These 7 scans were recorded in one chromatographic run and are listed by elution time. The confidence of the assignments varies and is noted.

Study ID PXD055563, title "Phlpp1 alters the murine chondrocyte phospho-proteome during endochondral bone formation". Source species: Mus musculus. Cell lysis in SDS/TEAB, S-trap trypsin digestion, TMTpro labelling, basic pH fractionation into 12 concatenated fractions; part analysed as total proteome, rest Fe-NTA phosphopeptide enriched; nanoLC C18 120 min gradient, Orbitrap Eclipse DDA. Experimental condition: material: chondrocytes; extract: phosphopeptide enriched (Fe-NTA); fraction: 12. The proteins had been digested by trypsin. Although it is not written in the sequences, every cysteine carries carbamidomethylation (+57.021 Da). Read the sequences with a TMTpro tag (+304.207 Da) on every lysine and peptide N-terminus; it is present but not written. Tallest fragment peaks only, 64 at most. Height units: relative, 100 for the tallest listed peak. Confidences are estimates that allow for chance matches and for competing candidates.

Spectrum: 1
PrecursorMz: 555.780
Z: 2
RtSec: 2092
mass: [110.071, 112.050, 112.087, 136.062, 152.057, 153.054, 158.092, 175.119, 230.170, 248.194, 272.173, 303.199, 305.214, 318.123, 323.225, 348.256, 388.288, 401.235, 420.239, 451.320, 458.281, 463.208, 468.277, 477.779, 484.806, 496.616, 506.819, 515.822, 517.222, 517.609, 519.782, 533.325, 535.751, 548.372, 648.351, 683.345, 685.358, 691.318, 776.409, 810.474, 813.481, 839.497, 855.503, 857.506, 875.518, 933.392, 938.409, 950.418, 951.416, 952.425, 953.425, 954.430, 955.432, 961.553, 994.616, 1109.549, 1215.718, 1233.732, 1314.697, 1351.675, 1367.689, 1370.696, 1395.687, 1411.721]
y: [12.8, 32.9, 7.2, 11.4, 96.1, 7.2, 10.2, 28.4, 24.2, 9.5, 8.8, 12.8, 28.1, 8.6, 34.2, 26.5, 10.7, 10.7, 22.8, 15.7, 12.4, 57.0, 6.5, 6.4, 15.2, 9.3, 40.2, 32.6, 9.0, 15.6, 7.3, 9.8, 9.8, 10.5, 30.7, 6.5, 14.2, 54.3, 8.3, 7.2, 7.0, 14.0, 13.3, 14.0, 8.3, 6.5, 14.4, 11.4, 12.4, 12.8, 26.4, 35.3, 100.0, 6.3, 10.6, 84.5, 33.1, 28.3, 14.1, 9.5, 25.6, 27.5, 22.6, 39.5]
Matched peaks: y4 at 463.21, y6 at 691.32, b3 at 648.35, y1 at 175.12, intact tag at 305.21, b1 at 420.24, y1-NH3 at 158.09, y2-NH3 at 318.12, b5 at 776.41, imm(R-NH3) at 112.09
Interpretation: DDIGACR (confidence 85%); alternatively DIDGACR (confidence 5%)
Two adjacent residues could be the other way round.
Matched intensity: 19%
Protein match: C-type lectin domain family 4 member G (Clec4g, Q8BNX1)
Stretches of unproven order: D2-I3, G4-A5

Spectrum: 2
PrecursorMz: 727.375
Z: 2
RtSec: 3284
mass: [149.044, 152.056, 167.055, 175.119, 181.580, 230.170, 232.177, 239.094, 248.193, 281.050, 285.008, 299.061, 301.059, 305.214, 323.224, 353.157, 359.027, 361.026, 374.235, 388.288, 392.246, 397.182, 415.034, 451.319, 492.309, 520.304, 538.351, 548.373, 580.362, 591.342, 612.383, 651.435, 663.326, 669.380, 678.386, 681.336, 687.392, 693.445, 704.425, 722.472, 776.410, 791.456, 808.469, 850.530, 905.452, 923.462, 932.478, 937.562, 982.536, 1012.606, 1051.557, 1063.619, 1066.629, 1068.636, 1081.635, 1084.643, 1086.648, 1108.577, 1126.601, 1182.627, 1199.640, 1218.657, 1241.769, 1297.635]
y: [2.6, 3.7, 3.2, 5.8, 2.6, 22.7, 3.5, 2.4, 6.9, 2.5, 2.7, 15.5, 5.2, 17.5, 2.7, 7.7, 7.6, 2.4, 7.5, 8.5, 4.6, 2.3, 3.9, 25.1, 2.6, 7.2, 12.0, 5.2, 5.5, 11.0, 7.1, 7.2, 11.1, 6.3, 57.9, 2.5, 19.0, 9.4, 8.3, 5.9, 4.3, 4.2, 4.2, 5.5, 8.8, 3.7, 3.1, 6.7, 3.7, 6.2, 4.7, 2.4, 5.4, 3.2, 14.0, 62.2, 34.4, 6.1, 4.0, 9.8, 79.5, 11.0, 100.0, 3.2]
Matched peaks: precursor-H3PO4++ at 678.39, y1 at 451.32, intact tag at 305.21, b4-H3PO4 at 663.33, y3 at 693.45, b6-H3PO4 at 905.45, y2 at 580.36, b5-H3PO4 at 776.41, y4 at 808.47, y6 at 982.54
Interpretation: S[+79.9663]SSDLEK (confidence 55%); alternatively SSS[+79.9663]DLEK (confidence 25%); alternatively SS[+79.9663]SDLEK (confidence 15%)
Positional isomers that this scan does not fully resolve.

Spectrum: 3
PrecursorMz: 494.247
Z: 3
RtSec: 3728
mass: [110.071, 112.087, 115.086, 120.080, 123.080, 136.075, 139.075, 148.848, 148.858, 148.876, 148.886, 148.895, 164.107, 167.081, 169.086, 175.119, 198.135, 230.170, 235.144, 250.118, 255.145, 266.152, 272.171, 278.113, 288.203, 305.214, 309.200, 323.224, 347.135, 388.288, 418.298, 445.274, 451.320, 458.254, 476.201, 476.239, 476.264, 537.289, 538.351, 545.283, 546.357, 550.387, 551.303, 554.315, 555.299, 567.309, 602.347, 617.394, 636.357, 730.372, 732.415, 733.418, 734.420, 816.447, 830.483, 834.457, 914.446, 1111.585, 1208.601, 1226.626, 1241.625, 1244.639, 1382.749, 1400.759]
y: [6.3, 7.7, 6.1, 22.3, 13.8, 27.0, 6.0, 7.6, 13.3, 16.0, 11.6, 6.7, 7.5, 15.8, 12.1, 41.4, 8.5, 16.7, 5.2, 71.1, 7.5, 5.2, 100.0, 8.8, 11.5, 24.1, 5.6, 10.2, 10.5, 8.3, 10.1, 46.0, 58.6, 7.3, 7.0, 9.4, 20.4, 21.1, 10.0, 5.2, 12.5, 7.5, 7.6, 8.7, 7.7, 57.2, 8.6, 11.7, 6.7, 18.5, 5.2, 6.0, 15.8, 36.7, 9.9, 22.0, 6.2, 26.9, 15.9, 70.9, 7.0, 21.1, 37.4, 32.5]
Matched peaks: y2 at 272.17, b2 at 567.31, y1 at 175.12, y7-H3PO4 at 816.45, imm(Y) at 136.08, b7-H3PO4 at 1111.59, intact tag at 305.21, imm(F) at 120.08, int. YVGR at 476.26, b3 at 730.37, y5-H3PO4 at 554.32, imm(R-NH3) at 112.09, y2-NH3 at 255.15
Interpretation: FDYVGRS[+79.9663]PR (confidence 99%)
Matched intensity: 34%
Protein match: SLIT-ROBO Rho GTPase-activating protein 3 (Srgap3, Q812A2)
Stretches of unproven order: F1-D2, V4-S7

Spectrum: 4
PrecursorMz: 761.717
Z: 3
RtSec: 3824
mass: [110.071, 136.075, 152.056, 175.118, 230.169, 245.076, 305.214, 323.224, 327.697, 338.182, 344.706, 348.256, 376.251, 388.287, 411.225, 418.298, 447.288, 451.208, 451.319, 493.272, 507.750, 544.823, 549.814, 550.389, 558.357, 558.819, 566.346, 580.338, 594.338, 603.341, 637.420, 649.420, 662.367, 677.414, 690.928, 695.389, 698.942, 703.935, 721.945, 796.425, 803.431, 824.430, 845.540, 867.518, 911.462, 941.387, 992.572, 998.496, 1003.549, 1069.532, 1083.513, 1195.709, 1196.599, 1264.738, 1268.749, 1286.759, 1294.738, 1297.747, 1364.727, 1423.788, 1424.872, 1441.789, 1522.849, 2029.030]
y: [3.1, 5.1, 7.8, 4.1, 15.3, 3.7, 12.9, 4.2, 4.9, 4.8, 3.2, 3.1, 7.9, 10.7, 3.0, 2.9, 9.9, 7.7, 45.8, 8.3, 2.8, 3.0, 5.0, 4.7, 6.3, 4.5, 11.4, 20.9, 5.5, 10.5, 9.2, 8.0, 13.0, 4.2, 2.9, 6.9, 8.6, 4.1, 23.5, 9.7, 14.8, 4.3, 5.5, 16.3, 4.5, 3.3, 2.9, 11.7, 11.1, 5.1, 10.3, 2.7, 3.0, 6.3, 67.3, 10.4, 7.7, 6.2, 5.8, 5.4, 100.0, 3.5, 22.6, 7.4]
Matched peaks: y1 at 451.32, b5-H3PO4 at 803.43, intact tag at 305.21, y6 at 998.50, y2 at 566.35, b7-H3PO4 at 1003.55, b7-H2O at 1083.51, b5++ at 451.21, y3 at 695.39, y10-H2O at 1364.73, b9-H3PO4++ at 594.34, y7 at 1069.53, y5 at 911.46, b8-H3PO4++ at 558.82, y4 at 824.43, b4-H3PO4++ at 344.71, b8-H2O at 1196.60, b6++ at 507.75
Interpretation: RASS[+79.9663]DLSIASSEEDK (confidence 75%); alternatively RAS[+79.9663]SDLSIASSEEDK (confidence 25%)
Positional isomers that this scan does not fully resolve.
Protein match: STE20-like serine/threonine-protein kinase (Slk, O54988)

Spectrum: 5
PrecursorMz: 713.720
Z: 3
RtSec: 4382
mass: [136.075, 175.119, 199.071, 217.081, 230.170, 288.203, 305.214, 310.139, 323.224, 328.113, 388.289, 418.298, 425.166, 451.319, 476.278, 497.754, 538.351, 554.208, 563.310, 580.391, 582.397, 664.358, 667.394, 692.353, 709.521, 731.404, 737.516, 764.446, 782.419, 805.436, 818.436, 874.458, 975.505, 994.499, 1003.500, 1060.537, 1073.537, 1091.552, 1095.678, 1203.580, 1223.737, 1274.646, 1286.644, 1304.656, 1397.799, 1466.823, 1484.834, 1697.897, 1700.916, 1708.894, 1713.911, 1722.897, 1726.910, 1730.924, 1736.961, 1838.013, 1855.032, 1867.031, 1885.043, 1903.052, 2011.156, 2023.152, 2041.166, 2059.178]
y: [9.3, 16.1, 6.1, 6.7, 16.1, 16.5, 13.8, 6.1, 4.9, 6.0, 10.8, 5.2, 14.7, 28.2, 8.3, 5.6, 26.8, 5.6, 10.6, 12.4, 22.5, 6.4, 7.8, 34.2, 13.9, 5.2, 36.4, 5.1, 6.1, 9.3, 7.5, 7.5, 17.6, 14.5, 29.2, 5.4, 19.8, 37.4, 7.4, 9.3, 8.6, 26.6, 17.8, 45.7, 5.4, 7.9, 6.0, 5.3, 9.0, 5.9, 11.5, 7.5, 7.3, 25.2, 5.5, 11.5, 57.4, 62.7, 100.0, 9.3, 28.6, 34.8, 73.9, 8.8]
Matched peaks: y12-H3PO4 at 1304.66, b1 at 737.52, y2 at 288.20, y1 at 175.12, a1 at 709.52, intact tag at 305.21, b5 at 1223.74, b8-H2O at 1466.82, y8-H3PO4 at 818.44, b4 at 1095.68, b8 at 1484.83, b7 at 1397.80, y10-H3PO4 at 1060.54, y7-H3PO4 at 731.40
Interpretation: KPFNQSSSLSS[+79.9663]LR (confidence 55%); alternatively KPFNQSSSLS[+79.9663]SLR (confidence 30%); alternatively KPFNQSSS[+79.9663]LSSLR (confidence 10%)
Positional isomers that this scan does not fully resolve.
Protein match: Rho guanine nucleotide exchange factor TIAM2 (Tiam2, Q6ZPF3)

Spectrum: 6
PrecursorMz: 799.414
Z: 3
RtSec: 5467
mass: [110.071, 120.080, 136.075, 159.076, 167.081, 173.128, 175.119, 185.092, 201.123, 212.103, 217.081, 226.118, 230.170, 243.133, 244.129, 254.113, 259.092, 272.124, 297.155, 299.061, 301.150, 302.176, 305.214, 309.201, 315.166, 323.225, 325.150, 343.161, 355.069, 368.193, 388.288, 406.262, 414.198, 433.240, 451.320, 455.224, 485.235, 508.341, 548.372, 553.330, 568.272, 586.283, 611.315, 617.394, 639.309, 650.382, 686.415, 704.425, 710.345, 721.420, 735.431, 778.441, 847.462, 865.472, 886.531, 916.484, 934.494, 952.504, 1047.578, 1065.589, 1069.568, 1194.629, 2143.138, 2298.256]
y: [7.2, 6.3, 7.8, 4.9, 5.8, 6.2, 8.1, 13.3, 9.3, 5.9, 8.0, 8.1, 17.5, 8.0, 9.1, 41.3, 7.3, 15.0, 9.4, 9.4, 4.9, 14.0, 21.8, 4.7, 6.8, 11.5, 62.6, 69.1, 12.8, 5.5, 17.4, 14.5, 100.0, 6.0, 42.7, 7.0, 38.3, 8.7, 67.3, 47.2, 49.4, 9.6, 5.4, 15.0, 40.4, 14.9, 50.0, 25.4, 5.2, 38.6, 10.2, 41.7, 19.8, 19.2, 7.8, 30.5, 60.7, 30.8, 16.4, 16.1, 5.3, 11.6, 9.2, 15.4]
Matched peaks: y2 at 548.37, b7-H2O at 934.49, b2 at 553.33, y1 at 451.32, b5 at 778.44, b4 at 721.42, b7 at 952.50, y4-H3PO4 at 704.43, intact tag at 305.21, b6-H2O at 847.46, b6 at 865.47, b8-H2O at 1047.58, b8 at 1065.59, y3-H3PO4 at 617.39, b3 at 650.38, b1 at 406.26, b9 at 1194.63, int. PAG at 226.12, imm(F) at 120.08, y3-H3PO4++ at 309.20
Interpretation: TFPAGSSLEEASLSS[+79.9663]PK (confidence 98%)
Matched intensity: 40%
Protein match: HEAT repeat-containing protein 6 (Heatr6, Q6P1G0)
Stretches of unproven order: E10-S15

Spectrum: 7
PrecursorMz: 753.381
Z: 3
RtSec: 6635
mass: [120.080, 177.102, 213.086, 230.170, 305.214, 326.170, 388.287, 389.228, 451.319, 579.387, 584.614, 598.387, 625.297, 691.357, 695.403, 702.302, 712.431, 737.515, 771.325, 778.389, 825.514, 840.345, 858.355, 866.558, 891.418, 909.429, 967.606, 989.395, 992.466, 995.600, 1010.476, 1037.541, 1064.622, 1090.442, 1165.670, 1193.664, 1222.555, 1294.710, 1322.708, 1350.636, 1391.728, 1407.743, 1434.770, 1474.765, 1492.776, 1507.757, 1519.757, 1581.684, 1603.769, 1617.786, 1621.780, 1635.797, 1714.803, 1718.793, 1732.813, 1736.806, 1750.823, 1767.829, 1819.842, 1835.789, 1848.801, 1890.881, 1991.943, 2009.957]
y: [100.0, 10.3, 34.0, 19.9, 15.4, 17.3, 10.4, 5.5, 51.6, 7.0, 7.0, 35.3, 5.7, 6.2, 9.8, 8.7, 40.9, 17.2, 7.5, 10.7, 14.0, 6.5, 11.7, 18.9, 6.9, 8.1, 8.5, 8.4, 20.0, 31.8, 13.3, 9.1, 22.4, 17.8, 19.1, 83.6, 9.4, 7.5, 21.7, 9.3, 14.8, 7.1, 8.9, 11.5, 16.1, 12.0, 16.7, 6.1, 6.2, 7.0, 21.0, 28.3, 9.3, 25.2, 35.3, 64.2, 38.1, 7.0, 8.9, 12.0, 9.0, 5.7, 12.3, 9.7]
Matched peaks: imm(F) at 120.08, y1 at 451.32, y3 at 712.43, y2 at 598.39, b7-H2O at 1090.44, int. PDL at 326.17, intact tag at 305.21, y4 at 825.51, b7-H3PO4 at 1010.48, b5-H2O at 858.36, b5-H3PO4 at 778.39, y3-NH3 at 695.40, b9-H3PO4 at 1222.56, b3 at 702.30, b6-H2O at 989.40, b6-H3PO4 at 909.43, b4-H2O at 771.33, b4-H3PO4 at 691.36
Interpretation: ST[+79.9663]ESSMTPDLLNFK (confidence 60%); alternatively S[+79.9663]TESSMTPDLLNFK (confidence 40%)
Positional isomers that this scan does not fully resolve.